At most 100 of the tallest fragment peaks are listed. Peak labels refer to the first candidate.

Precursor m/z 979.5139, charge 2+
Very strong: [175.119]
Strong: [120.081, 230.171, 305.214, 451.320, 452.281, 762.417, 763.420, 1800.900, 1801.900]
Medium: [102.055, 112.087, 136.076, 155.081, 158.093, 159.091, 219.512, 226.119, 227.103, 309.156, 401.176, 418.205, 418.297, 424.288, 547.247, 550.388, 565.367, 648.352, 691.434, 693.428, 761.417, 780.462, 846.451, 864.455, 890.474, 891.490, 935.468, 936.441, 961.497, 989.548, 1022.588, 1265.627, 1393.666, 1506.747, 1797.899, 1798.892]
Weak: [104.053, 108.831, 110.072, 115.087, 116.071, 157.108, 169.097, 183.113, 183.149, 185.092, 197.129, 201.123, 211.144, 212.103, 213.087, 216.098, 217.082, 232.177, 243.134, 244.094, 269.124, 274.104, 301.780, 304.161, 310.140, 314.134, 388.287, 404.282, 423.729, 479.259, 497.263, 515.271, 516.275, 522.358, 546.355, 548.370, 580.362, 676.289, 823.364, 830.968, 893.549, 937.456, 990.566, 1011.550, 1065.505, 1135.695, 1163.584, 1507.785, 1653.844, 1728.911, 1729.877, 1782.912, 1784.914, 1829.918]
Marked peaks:
  102.055 imm. E
  112.087 imm. R-NH3
  120.081 imm. F
  157.108 y1-H2O
  158.093 y1-NH3
  175.119 y1
  304.161 y2
  305.214 whole tag
  401.176 y3-NH3
  418.205 y3
  424.288 a1
  452.281 b1
  547.247 y4
  565.367 b2
  676.289 y5
  693.428 b3
  780.462 b4
  823.364 y6
  893.549 b5
  936.441 y7
  1022.588 b6
  1393.666 y11
  1506.747 y12
Possible identities:
  [TMTpro]-FLQSLELFEENER	99%
Modifications: a TMTpro tag on the N-terminus
Chemical formula: C82[13C]7H137N19[15N]2O28
Monoisotopic mass: 1957.0117 Da
Precursor error: +0.8 ppm
Bond coverage: 12 of 12
Neutral mass: 1957.013 Da
Order not shown by the fragments: none

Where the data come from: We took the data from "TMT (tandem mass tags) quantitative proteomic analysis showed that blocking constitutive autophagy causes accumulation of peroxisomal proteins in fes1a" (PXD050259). Species sampled: Arabidopsis thaliana. Sample conditions: material: seedlings; medium: MS solid medium. The enzyme used for digestion was trypsin. MS/MS on Q Exactive HF, fragmentation by HCD.